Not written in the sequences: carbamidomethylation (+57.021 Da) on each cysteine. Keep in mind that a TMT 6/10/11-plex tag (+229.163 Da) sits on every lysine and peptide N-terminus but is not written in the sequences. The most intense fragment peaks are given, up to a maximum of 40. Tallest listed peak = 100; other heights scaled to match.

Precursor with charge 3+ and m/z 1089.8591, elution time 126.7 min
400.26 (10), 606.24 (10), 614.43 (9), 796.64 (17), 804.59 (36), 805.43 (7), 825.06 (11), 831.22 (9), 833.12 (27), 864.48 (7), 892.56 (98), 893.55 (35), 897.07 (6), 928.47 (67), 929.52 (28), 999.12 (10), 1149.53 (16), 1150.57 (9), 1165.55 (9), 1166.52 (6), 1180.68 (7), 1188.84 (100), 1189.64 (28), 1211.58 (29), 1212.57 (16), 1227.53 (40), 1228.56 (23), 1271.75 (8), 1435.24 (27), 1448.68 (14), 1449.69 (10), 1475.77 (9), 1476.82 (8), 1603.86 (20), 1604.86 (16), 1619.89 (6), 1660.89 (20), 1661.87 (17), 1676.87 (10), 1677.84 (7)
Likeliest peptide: GLP(+15.99)GPPGAPGPQGFQGPPGEP(+15.99)GEP(+15.99)GGSGPMGPR, speculative, 25%
Precursor neutral mass: 3266.555 Da
Ions assigned: {"400.26": "b2", "614.43": "y6 or y13 2+", "804.59": "y17 2+", "831.22": "b16 2+", "833.12": "y18 2+", "864.48": "a8", "892.56": "b8", "893.55": "b8 13C", "897.07": "y19 2+", "928.47": "y10", "929.52": "y10 13C", "999.12": "y21 2+", "1188.84": "y25 2+", "1227.53": "y13", "1228.56": "y13 13C", "1271.75": "b12", "1475.77": "b14", "1476.82": "b14 13C", "1603.86": "b15", "1604.86": "b15 13C", "1660.89": "b16", "1661.87": "b16 13C"}

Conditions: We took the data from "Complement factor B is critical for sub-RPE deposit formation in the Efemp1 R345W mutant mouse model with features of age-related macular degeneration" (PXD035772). Sample: Mus musculus. enzyme=trypsin. Fragmentation: CID; instrument: Orbitrap Fusion Lumos. Fragment tolerance: 0.5 m/z.